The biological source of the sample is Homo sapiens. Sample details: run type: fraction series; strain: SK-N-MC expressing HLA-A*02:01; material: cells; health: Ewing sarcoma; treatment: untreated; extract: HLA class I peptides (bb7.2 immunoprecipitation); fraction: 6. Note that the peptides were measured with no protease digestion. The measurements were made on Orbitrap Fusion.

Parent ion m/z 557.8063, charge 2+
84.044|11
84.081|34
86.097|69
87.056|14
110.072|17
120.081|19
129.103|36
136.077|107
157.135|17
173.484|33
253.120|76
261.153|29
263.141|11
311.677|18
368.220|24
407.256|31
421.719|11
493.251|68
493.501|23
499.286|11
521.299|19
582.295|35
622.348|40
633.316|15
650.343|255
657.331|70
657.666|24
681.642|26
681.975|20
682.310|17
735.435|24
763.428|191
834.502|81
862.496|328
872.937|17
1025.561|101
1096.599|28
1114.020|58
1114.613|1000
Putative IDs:
1. RLHNEIVYA (99%)
Calculated mass: 1113.5931 Da
Precursor mass error: +4.4 ppm
Cleavages seen: 6 of 8
Protein: E3 ubiquitin-protein ligase RNF213 (RNF213, Q63HN8)
Location: 4889-4897
Peak identities: 84.044 is Imm-E-H2O; 86.097 is Imm-L/I; 87.056 is Imm-N; 110.072 is Imm-H; 136.077 is Imm-Y; 253.120 is y2; 261.153 is b4++; 263.141 is VY internal; 407.256 is b3; 521.299 is b4; 622.348 is a5; 633.316 is b5-NH3; 650.343 is b5; 735.435 is a6; 763.428 is b6; 834.502 is a7; 862.496 is b7; 1025.561 is b8; 1114.613 is parent